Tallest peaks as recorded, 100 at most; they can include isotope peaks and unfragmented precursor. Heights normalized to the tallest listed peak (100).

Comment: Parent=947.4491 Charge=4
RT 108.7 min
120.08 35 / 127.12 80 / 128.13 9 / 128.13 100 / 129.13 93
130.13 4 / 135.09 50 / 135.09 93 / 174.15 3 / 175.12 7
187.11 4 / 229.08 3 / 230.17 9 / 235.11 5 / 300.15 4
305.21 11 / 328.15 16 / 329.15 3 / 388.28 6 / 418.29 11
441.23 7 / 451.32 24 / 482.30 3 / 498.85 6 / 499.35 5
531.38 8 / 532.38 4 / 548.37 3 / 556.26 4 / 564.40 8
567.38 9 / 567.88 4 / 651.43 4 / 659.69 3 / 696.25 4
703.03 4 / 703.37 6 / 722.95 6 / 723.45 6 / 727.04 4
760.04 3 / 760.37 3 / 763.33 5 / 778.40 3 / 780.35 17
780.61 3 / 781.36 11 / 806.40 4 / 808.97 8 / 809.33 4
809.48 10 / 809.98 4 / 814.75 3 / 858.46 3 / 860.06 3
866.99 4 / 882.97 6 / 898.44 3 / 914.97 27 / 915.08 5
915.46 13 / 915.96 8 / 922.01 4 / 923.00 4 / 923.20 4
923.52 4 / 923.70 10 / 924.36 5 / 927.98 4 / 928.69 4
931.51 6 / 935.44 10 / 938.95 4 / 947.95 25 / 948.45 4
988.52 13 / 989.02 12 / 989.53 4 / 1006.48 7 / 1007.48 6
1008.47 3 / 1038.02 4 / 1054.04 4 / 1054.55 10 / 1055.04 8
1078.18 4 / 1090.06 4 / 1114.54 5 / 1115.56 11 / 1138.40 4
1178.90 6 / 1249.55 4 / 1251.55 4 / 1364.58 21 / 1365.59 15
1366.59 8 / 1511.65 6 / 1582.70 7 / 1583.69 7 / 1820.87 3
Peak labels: 120.08 imm F | 127.12 reporter ion | 128.13 reporter ion | 128.13 reporter ion | 129.13 reporter ion | 130.13 reporter ion | 229.08 b2 | 300.15 a3 | 305.21 intact tag | 328.15 b3 | 329.15 b3 M+1 | 441.23 b4 | 451.32 y1 | 498.85 y3++ | 499.35 y3++ M+1 | 556.26 b5 | 564.40 y2 | 567.38 y4++ | 567.88 y4++ M+1 | 722.95 y7-H3PO4++ | 723.45 y7-H3PO4++ M+1 | 778.40 a7 | 806.40 b7 | 808.97 y9-H3PO4++ | 809.48 y9-H3PO4++ M+1 | 809.98 y9-H3PO4++ M+2 | 935.44 b8 | 988.52 y12-H3PO4++ | 989.02 y12-H3PO4++ M+1 | 989.53 y12-H3PO4++ M+2 | 1006.48 b9 | 1007.48 b9 M+1 | 1054.04 y13-H3PO4++ | 1249.55 b12 | 1364.58 b13 | 1365.59 b13 M+1 | 1366.59 b13 M+2 | 1511.65 b14 | 1582.70 b15 | 1583.69 b15 M+1
Leading candidate: [Acetyl]-ADVLDLHEAGGEDFAMDEDGDES[Phospho]IHK[TMTpro]LK[TMTpro] (probable)
Modified residues: acetylation on the N-terminus, phosphorylation on S23, a TMTpro tag on K26 and a TMTpro tag on K28
Molecular formula: C147[13C]14H251N36[15N]4O60PS
Theoretical neutral mass: 3785.7629 Da
Precursor mass error: +1.2 ppm

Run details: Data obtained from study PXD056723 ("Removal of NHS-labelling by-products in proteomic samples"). Species in the dataset: Homo sapiens and Bos taurus. Proteins were digested with trypsin. The fragmentation method was HCD, and the measurements were made on Orbitrap Ascend.